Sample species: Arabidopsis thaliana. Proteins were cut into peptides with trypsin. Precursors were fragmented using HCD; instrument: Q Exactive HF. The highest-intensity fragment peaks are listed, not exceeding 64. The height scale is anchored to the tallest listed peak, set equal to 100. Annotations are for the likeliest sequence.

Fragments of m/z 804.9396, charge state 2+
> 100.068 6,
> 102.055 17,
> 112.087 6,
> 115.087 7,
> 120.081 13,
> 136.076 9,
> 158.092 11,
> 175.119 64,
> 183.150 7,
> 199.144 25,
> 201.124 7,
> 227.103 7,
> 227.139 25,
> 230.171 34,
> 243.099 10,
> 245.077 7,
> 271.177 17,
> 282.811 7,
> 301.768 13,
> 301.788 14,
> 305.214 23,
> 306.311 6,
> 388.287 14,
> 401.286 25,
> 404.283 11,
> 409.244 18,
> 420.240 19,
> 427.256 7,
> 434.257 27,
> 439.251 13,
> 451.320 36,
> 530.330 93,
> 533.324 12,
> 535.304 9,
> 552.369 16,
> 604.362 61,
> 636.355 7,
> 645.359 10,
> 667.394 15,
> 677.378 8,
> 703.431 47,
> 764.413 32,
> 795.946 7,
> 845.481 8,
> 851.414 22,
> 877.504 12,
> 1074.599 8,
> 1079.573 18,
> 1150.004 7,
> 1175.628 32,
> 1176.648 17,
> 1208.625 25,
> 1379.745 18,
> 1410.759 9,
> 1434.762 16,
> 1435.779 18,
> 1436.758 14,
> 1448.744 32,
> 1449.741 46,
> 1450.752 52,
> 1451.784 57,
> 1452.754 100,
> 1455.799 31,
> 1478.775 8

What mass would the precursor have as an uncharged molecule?
Result 1607.865 Da; calc: (m/z − 1.00728) × 2.

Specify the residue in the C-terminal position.
Arginine (R)

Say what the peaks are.
175.119  y_1
401.286  y_3
530.330  y_4
645.359  y_5
845.481  y_7
1074.599  y_9
1175.628  y_10
434.257  b_1
535.304  b_2
636.355  b_3
764.413  b_4
877.504  b_5
1079.573  b_7
1434.762  b_10
158.092  y_1-NH3
271.177  y_2-NH3
795.946  precursor-H2O++
102.055  Imm-E
112.087  Imm-R-NH3
305.214  intact tag

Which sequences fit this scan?
(+304.21)-ETTQLSDEILR (0.99)

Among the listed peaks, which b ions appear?
b1, b2, b3, b4, b5, b7 and b10.

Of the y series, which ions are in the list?
y1, y3, y4, y5, y7, y9 and y10.

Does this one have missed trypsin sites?
No missed cleavages.

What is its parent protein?
Eukaryotic translation initiation factor isoform 4G-1 (EIF(ISO)4G1, Q93ZT6), residues 82 to 92; the same sequence is also encoded elsewhere (other genes: 1).